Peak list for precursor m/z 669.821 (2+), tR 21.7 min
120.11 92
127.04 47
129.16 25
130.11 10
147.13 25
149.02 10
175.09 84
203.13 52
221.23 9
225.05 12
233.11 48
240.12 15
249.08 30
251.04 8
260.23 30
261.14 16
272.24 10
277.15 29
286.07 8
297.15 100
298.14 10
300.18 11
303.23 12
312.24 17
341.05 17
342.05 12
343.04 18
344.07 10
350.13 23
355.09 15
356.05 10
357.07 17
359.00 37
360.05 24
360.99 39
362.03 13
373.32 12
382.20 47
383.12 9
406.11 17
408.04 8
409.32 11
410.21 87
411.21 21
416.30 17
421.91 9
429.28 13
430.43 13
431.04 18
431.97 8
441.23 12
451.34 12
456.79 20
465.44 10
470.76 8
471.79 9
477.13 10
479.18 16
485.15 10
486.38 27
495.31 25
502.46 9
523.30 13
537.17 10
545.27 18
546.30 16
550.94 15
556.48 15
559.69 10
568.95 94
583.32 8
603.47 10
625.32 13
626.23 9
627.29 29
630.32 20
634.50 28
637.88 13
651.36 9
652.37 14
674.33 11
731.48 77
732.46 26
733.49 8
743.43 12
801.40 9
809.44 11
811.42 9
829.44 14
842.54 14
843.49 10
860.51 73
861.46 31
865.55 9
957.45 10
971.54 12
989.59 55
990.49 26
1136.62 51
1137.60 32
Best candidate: AMFEEGEELRK (0.99)
Mods: none | Chemical formula: C57H91N15O20S | Calculated mass: 1337.6286 Da | Residues the ladder does not order: none
Annotation: {"Imm-F": 120.11, "y1-H2O": 129.16, "y1": 147.13, "a2": 175.09, "b2": 203.13, "y2": 303.23, "b3": 350.13, "y3": 416.30, "a4": 451.34, "b4": 479.18, "y8++": 495.31, "y4": 545.27, "y9++": 568.95, "y10++": 634.50, "y5": 674.33, "y6": 731.48, "y6 M+1": 732.46, "y7": 860.51, "y7 M+1": 861.46, "y8-H2O": 971.54, "y8": 989.59, "y8 M+1": 990.49, "y9": 1136.62, "y9 M+1": 1137.60}

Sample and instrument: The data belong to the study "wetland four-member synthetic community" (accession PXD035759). Experimental condition: organism: Ruminiclostridium cellulolyticum + Desulfovibrio vulgaris + Methanospirillum hungatei + Methanosaeta concilii; strain: H10 + Hildenborough + JF-1 + GP6; material: cells (quad-culture cell pellet); medium: modified VM medium with 10 g/L cellulose. Peptides were generated by digestion with trypsin. The peptide ions were fragmented by HCD; the mass spectrometer was LTQ Orbitrap Elite. MS2 resolution: low (0.5 m/z tolerance).